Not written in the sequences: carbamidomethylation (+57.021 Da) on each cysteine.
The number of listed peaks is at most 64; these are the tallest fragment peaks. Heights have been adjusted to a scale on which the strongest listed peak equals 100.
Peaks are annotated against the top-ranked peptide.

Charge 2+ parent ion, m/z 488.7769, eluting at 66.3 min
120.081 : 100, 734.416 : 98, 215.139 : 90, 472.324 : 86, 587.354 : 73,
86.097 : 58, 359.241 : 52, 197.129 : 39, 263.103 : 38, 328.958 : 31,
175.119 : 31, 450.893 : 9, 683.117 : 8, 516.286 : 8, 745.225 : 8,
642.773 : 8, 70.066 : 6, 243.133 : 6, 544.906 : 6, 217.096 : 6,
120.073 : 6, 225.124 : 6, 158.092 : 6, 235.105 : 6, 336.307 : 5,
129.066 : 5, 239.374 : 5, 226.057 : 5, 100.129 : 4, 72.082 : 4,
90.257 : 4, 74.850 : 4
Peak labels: 175.12 y1 +R; 359.24 y3 +AI; 472.32 y4 +L; 587.35 y5 +D; 734.42 y6 +F; 243.13 b2 +EI; 158.09 y1-NH3; 225.12 b2-H2O; 215.14 a2; 263.10 internal FD; 86.10 imm L/I; 120.08 imm F
Possible identities:
- EIFDLAIR [confident]
Modifications: none
Elemental formula: C45H73N11O13
Monoisotopic mass: 975.5389 Da
Precursor error: +0.3 ppm
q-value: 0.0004
Protein: Uncharacterized protein (GSPATT00033997001, A0C154)
Residues: 157-164
Stretches of unproven order: E1-I2, A6-I7

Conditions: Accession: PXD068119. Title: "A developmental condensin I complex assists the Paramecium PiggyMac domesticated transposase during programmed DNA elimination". The sample material stems from Paramecium tetraurelia. Protease for the digest: trypsin. Measured on timsTOF Pro 2.